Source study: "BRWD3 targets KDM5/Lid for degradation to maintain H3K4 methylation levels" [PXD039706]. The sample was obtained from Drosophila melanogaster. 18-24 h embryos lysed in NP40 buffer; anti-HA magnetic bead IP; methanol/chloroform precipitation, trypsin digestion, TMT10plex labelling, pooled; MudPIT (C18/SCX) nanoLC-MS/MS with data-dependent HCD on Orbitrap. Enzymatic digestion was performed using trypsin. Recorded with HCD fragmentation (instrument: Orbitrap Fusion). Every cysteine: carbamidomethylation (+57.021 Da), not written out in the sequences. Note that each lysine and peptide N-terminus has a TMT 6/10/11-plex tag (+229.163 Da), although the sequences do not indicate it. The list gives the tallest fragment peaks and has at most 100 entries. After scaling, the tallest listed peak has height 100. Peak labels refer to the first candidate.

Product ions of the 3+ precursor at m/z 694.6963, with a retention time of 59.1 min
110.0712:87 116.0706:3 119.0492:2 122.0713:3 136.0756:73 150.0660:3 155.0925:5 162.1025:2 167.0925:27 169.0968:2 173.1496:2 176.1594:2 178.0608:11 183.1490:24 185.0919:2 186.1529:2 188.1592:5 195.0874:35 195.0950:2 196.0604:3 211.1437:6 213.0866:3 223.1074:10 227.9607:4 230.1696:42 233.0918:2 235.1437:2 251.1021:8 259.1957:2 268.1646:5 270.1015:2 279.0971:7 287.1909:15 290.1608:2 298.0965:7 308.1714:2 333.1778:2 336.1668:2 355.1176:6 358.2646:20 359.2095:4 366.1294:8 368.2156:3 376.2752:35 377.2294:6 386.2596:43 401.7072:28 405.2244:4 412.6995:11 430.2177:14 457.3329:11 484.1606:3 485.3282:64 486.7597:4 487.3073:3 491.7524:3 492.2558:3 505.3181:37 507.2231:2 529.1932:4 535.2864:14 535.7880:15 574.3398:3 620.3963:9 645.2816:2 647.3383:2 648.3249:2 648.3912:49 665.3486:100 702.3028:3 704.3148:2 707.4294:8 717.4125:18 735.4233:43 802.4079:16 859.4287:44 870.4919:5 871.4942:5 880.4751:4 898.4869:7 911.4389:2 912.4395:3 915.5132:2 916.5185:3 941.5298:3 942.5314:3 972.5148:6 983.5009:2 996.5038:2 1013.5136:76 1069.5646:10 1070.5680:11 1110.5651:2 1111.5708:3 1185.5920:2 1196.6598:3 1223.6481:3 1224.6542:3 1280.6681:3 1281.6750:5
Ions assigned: 376.2752: y1, 505.3181: y2, 665.3486: y3, 333.1778: y3^2+, 802.4079: y4, 401.7072: y4^2+, 859.4287: y5, 430.2177: y5^2+, 972.5148: y6, 486.7597: y6^2+, 1069.5646: y7, 535.2864: y7^2+, 287.1909: b1, 386.2596: b2, 485.3282: b3, 648.3912: b4, 735.4233: b5, 898.4869: b6, 1013.5136: b7, 1110.5651: b8, 1223.6481: b9, 1280.6681: b10, 487.3073: y2-18, 647.3383: y3-18, 648.3249: y3-17, 717.4125: b5-18, 880.4751: b6-18, 259.1957: a1, 358.2646: a2, 457.3329: a3, 620.3963: a4, 707.4294: a5, 870.4919: a6, 167.0925: internal GH-28, 183.1490: internal PI-28, 185.0919: internal DP-28, 195.0874: internal GH, 211.1437: internal PI, 213.0866: internal DP, 223.1074: internal YS-28, 233.0918: internal YS-18, 251.1021: internal YS, 268.1646: internal PIG, 270.1015: internal HC-28, 279.0971: internal YD, 298.0965: internal HC, 308.1714: internal IGH, 355.1176: internal GHC, 366.1294: internal SYD, 405.2244: internal PIGH, 484.1606: internal GHCE, 529.1932: internal YSYD, 110.0712: imm. H, 136.0756: imm. Y, 230.1696: tag ion, 535.7880: y7^2+ M+1, 871.4942: a6 M+1, 1070.5680: y7 M+1, 1224.6542: b9 M+1, 1281.6750: b10 M+1
Peptide matches:
1. GVVYSYDPIGHCEK, probability 99%
Elemental formula: C88[13C]8H146N20[15N]2O27S; Monoisotopic mass: 2081.0658 Da; Cleavages seen: 13 of 13; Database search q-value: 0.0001; Protein match: Proteasome subunit beta type-1 (Prosbeta6, P40304); Residues: 139-152; Protein's organism: Drosophila melanogaster; Order not shown by the fragments: none